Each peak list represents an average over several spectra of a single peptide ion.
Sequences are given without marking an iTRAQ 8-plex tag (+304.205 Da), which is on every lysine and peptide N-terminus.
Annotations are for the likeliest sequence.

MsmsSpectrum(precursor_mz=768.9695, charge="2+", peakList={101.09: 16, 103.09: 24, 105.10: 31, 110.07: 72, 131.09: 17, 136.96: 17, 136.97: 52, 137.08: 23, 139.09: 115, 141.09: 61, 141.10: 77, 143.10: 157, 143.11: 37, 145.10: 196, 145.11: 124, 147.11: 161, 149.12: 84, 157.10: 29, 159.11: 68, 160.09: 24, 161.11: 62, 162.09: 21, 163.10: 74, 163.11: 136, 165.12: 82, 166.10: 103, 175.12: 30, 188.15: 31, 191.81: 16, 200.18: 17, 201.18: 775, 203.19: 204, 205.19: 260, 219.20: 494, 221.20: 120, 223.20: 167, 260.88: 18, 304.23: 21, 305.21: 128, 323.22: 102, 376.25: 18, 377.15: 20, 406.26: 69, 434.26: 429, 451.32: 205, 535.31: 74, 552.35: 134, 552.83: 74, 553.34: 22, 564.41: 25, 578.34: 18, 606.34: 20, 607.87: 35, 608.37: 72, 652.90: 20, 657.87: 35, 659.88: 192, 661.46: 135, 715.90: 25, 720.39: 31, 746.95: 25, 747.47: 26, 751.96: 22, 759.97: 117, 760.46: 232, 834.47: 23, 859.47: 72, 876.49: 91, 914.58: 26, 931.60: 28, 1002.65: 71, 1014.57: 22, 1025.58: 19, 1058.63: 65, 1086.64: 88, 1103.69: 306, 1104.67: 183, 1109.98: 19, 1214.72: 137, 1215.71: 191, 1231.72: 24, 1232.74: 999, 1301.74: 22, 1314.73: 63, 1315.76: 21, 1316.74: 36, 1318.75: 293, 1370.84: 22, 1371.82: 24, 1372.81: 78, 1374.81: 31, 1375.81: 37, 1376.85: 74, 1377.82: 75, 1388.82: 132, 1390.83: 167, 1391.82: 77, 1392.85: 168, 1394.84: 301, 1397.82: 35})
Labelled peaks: y1 = 451.32, y2 = 564.41, y3 = 661.46, y5 = 931.60, y6 = 1002.65, y7 = 1103.69, y7++ = 552.35, b1 = 434.26, b2 = 535.31, b3 = 606.34, b4 = 720.39, b5 = 876.49, b7 = 1086.64, y5-NH3 = 914.58, b5-NH3 = 859.47, a1 = 406.26, a3 = 578.34, a7 = 1058.63, precursor-H2O++ = 759.97, precursor-NH3++ = 760.46, cleaved tag = 305.21
Peptide call: ETANRPLK (firm, 99%)
PTMs: only the fixed ones
Chemical formula: C53[13C]14H117N19[15N]2O19
Monoisotopic mass: 1535.9245 Da
Share of listed intensity explained: 23%
Stretches of unproven order: none

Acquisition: The specimen is from Escherichia coli. The spectra were recorded with HCD fragmentation.